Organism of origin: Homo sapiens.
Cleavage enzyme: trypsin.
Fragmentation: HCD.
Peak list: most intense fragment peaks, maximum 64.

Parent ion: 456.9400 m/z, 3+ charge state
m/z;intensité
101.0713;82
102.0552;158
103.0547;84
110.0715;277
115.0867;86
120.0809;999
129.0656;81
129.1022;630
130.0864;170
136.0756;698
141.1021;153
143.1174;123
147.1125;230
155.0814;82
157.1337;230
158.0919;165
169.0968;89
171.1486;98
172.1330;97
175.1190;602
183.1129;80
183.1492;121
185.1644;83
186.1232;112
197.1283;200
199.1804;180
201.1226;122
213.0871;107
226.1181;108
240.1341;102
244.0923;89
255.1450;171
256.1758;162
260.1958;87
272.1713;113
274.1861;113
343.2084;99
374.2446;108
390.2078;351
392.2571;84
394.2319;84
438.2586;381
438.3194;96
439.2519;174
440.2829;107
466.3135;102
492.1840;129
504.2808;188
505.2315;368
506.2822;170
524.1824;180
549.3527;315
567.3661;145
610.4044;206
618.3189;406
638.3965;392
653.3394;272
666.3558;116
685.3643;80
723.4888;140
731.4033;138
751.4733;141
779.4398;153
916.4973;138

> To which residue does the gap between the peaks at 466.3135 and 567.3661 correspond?
The gap comes to 101.0526. The residue that fits is threonine (T), residue mass 101.0477.

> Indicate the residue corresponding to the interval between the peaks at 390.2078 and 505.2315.
Observed 115.0237, residue mass 115.0269, matched to asparagine (N) with deamidation.

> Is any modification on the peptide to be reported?
Yes, namely deamidation on N9.

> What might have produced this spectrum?
RVPLTALLN(+0.98)QSR
Confidence: 90%

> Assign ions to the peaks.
[(101.0713, "Imm-Q"), (120.0809, "b2-NH3 2+"), (158.0919, "y1-NH3"), (175.1190, "y1"), (256.1758, "b2"), (390.2078, "y3"), (438.3194, "a4"), (466.3135, "b4"), (505.2315, "y4"), (549.3527, "b5-H2O"), (567.3661, "b5"), (610.4044, "a6"), (618.3189, "y5"), (638.3965, "b6"), (723.4888, "a7"), (731.4033, "y6"), (751.4733, "b7")]